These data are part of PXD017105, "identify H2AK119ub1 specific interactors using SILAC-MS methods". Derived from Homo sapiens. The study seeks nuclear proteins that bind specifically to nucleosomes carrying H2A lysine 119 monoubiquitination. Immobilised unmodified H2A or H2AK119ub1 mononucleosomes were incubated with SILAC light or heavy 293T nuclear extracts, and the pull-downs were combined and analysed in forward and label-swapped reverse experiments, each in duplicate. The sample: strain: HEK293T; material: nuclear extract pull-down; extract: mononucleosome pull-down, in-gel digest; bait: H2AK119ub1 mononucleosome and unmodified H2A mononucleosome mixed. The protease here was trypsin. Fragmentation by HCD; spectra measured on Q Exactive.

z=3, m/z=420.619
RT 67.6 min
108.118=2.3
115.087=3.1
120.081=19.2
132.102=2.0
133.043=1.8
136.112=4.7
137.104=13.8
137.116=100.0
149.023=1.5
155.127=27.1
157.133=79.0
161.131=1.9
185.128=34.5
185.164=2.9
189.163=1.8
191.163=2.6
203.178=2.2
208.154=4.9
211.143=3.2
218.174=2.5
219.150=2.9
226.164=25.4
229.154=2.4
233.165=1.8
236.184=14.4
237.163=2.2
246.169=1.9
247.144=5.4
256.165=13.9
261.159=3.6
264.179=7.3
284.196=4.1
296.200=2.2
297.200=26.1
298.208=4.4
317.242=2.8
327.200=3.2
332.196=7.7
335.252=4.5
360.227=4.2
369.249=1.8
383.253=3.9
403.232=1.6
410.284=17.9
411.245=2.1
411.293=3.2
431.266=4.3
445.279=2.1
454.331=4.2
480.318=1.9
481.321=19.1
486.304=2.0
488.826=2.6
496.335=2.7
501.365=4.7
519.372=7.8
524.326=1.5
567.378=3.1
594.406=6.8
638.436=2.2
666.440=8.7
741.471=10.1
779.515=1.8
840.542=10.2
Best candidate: AIVK(+8)VFLALAAK(+8)
Posterior probability: 0.99
Alternative assignments: -
Modifications: a heavy SILAC label on K4 and a heavy SILAC label on K12
Theoretical neutral mass: 1258.8348 Da
Intensity explained: 84%
Bond coverage: 10 of 11
Protein match: DNA-dependent protein kinase catalytic subunit (PRKDC, P78527)
Residues: 460-471
Protein's organism: Homo sapiens
Observed mass: 1258.835 Da
Order not fixed by the main ion series: A1-I2
Peaks accounted for: 137.116 y1-H2O, 157.133 a2, 185.128 b2, 155.127 y1, 297.200 y3, 226.164 y2, 120.081 imm(F), 481.321 y5, 410.284 y4, 236.184 int VK(+8), 256.165 int ALA, 840.542 y8, 741.471 y7, 666.440 b6, 519.372 b5, 332.196 int FLA, 594.406 y6, 247.144 int VF, 208.154 y2-H2O, 501.365 b5-H2O, 335.252 int VK(+8)V, 431.266 int VFLA, 360.227 int VFL, 284.196 b3, 383.253 int K(+8)VF, 261.159 int FL, 327.200 int ALAA, 219.150 int VF-CO, 496.335 int K(+8)VFL, 488.826 y9²⁺, 445.279 int FLAL, 480.318 y9-NH3²⁺, 233.165 int FL-CO, 369.249 int LALA